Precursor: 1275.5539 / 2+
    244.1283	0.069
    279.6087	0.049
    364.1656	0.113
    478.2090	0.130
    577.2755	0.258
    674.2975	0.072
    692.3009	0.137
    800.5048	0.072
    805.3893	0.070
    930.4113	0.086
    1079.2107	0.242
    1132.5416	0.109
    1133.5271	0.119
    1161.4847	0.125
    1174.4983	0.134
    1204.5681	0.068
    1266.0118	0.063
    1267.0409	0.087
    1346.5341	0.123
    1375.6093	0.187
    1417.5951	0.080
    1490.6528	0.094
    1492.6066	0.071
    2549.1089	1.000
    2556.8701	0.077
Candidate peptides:
  VEDKSDAANEN[+0.9840]GDAPTEIDVNGC[+57.0215]K as its M+1 isotope (confidence 0.90)
Modifications: deamidation on N11 and carbamidomethylation on C23
Formula: C101H161N29O46S
Monoisotopic mass: 2548.0871 Da
Explained intensity: 78%
Taxon: Flavobacterium johnsoniae
Observed mass: 2549.093 Da (M+1 peak)
Order taken from the database: V1-D6, A7-N9, G12-D13, P15-E17, G22-K24
Matched peaks: {"y3": 364.17, "y4": 478.21, "y5": 577.28, "y6": 692.30, "y7": 805.39, "y10": 1132.54, "y13": 1375.61, "y14": 1490.65, "b6": 674.30, "b9": 930.41, "b11": 1174.50, "b13": 1346.53, "b14": 1417.60, "prec-H2O++": 1266.01, "prec": 2549.11, "int(DK)": 244.13, "y10 13C": 1133.53}

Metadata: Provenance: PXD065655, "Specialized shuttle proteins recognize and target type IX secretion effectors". Biological source: Flavobacterium johnsoniae. Conditions of this sample: strain: CJ1827 (streptomycin-resistant derivative of ATCC 17061); material: cell lysate; medium: Casitone Yeast Extract (CYE); extract: anti-GFP co-immunoprecipitation after DSSO cross-linking. The proteins were cleaved with trypsin. Instrument: Q Exactive Plus. Multiply charged fragments may be listed at their singly charged m/z, since the data were charge-deconvoluted.